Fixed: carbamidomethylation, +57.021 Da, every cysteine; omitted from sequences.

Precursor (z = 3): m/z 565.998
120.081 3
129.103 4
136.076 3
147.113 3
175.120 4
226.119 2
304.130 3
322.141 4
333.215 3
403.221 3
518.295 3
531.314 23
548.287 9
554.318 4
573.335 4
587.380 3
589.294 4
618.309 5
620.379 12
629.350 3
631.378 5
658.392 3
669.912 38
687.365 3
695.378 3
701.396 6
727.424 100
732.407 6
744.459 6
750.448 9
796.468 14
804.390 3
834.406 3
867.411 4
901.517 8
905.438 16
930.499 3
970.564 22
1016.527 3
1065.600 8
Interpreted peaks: 175.12 y1 +R, 518.30 y4 +EIT, 631.38 y5 +I, 744.46 y6 +I, 970.56 y8 +PE, 620.38 y10++ +LR, 669.91 y11++ +V, 727.42 y12++ +D, 1065.60 b9, 226.12 b2-NH3
Best hit: NKDVLRPEIIEITR
Confidence in the match: secure
PTMs: none; Molecular formula: C74H130N22O23; Explained intensity: 55%; Bonds covered: 8 of 13; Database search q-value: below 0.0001; Order not shown by the fragments: N1-K2, L5-R6, P7-E8, E11-T13

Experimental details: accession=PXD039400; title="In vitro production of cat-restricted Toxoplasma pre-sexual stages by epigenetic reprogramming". The study covers Homo sapiens and Toxoplasma gondii RH. Cleaved with trypsin. Acquisition instrument: Q Exactive HF.